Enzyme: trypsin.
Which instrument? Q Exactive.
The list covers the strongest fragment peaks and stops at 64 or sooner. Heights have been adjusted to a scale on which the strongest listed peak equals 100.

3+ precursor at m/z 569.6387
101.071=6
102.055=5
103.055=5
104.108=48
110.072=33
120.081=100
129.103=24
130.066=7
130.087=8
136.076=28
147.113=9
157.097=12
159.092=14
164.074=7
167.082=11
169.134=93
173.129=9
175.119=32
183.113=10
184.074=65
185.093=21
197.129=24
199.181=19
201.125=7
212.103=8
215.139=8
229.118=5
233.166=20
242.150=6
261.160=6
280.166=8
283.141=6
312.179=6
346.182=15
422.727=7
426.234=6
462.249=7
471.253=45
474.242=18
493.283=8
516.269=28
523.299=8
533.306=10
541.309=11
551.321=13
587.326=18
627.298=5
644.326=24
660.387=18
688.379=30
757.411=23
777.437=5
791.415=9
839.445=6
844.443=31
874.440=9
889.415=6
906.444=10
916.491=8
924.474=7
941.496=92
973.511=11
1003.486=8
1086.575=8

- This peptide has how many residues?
  Residue count: 15.

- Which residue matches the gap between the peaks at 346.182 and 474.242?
  They sit 128.060 apart, and that matches glutamine (Q) (residue mass 128.059).

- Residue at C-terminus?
  Asparagine (N)

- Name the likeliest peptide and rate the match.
  RLPSSFIDGFLQGRN 99%

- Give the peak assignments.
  [(101.071, "Imm-Q"), (120.081, "Imm-F"), (175.119, "b3-H2O++"), (346.182, "y3"), (474.242, "y4"), (523.299, "b5-H2O"), (541.309, "b5"), (587.326, "y5"), (660.387, "a6"), (688.379, "b6"), (791.415, "y7"), (889.415, "y8-NH3"), (906.444, "y8"), (916.491, "b8"), (973.511, "b9")]